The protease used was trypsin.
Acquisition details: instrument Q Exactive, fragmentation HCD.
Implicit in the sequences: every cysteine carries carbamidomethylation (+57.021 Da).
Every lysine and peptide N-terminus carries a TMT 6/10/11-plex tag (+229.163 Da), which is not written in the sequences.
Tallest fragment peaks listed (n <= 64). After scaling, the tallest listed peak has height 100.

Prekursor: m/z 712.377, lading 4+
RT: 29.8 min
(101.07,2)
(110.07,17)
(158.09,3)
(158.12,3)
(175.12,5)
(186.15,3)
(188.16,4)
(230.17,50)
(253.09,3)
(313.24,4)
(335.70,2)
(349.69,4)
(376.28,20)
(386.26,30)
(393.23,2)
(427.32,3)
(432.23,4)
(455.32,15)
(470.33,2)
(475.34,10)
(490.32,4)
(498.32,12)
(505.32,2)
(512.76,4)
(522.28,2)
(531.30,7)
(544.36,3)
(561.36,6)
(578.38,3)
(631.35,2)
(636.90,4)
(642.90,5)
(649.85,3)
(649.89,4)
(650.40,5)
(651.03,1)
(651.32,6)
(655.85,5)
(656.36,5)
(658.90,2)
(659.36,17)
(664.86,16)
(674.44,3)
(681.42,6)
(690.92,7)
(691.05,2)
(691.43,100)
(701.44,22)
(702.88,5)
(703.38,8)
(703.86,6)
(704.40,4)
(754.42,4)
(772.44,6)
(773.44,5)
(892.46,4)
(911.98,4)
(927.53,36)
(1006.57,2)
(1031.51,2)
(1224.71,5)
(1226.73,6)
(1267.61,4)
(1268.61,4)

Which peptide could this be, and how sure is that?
{"DSVQIHDTTGKDCQEIANK": 0.99}

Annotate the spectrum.
tag ion 230.17, y1 376.28, imm. H 110.07, b4 659.36, b3 531.30, y3 561.36, b5 772.44, y9-H2O^2 773.44, y2 490.32, b2 432.23, y12^2 911.98, b5-H2O 754.42, b7^2 512.76, y4 674.44, imm. Q 101.07

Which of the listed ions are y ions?
y1, y2, y3, y4 and y12.

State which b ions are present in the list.
b2, b3, b4, b5 and b7.

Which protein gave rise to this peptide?
Fibrinogen gamma chain (Fgg, Q8VCM7), residues 166 to 184.